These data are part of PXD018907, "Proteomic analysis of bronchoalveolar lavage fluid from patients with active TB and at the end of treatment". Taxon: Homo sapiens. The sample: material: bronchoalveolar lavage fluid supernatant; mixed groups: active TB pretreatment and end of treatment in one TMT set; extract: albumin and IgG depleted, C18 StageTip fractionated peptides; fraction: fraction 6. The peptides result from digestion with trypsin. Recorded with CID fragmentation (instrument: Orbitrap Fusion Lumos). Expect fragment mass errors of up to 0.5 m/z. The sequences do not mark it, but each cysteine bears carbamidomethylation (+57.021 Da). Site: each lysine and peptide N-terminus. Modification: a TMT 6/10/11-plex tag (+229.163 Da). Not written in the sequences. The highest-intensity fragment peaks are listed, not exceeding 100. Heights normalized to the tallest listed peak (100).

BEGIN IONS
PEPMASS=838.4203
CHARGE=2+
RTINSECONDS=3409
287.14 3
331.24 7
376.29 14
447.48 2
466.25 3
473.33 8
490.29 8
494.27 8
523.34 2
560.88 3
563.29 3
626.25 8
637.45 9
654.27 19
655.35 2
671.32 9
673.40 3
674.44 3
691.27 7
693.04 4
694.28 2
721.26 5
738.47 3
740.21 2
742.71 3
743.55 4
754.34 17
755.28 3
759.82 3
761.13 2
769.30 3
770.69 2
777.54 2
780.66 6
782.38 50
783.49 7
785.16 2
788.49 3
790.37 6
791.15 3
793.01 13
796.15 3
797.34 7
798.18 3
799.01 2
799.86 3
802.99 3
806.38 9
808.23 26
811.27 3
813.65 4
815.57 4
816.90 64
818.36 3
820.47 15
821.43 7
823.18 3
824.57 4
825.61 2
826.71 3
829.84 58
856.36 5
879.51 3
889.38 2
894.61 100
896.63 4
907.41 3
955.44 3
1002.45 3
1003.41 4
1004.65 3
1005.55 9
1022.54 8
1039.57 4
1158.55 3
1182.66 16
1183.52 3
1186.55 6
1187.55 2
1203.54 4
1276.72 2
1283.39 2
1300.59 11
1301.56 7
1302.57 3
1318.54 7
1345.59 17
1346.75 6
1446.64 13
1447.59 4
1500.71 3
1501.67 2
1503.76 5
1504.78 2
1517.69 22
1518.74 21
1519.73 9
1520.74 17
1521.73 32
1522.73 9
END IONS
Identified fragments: 376.29: y(1), 490.29: y(2), 637.45: y(3), 797.34: y(4), 894.61: y(5), 1022.54: y(6), 1182.66: y(7), 1345.59: y(8), 331.24: b(1), 494.27: b(2), 654.27: b(3), 782.38: b(4), 879.51: b(5), 1039.57: b(6), 1186.55: b(7), 1300.59: b(8), 473.33: y(2)-NH3, 1005.55: y(6)-NH3, 466.25: a(2), 626.25: a(3), 754.34: a(4), 1158.55: a(7), 829.84: precursor-H2O 2+, 655.35: b(3) iso1, 783.49: b(4) iso1, 798.18: y(4) iso1, 1183.52: y(7) iso1, 1187.55: b(7) iso1, 1301.56: b(8) iso1, 1346.75: y(8) iso1
Proposed sequence: TYCQPCFNK
Estimated confidence: 99%
Chemical formula: C68[13C]8H116N16[15N]2O20S2; Monoisotopic mass: 1674.8264 Da; Share of listed intensity explained: 48%